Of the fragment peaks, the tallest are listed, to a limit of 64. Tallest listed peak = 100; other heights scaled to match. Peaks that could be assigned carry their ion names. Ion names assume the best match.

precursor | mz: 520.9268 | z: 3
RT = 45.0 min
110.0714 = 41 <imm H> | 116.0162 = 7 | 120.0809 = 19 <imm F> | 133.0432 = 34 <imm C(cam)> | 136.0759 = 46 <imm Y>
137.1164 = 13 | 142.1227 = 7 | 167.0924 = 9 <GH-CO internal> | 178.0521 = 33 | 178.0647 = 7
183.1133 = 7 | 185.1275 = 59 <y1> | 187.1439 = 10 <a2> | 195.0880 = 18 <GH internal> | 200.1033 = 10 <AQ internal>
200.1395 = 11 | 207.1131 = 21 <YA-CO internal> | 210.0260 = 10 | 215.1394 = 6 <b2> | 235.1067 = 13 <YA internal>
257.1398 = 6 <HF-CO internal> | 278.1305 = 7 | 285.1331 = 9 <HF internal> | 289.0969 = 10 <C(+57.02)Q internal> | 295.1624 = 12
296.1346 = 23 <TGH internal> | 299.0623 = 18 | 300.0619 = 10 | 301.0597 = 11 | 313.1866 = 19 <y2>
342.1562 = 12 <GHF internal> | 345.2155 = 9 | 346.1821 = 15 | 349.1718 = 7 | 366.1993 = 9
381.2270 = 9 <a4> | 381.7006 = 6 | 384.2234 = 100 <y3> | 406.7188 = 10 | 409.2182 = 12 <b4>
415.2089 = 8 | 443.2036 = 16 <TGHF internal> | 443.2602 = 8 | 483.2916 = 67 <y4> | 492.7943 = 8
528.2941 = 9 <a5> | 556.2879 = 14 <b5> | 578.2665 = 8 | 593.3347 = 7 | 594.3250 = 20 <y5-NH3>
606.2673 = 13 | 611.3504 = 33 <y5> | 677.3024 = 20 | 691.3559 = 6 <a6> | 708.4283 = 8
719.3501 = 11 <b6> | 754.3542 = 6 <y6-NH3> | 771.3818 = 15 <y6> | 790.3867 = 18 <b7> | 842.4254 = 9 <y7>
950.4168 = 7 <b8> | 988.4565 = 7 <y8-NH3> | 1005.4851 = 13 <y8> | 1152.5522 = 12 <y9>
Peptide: ITGHFYAC(+57.02)QVAQR(+10.01), secure
Mods: carbamidomethylation on C8 and a heavy SILAC label on R13; Monoisotopic mass: 1559.7543 Da; Backbone bonds with an ion: 10 of 12; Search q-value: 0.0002; Protein: Insulin-like growth factor 2 mRNA-binding protein 3 (IGF2BP3, O00425); Neutral mass: 1559.759 Da

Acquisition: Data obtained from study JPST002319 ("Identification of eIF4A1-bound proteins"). Derived from Homo sapiens. SILAC labelling (light naive, heavy SBP-eIF4A1); streptavidin pulldown from lysates; pulldowns pooled; LC-MS/MS on Q Exactive. Experimental condition: strain: HEK293; material: cells; extract: streptavidin pulldown; silac mix: light naive cells vs heavy SBP-tagged eIF4A1-expressing cells. The proteins were cleaved with trypsin. The instrument used was Q Exactive.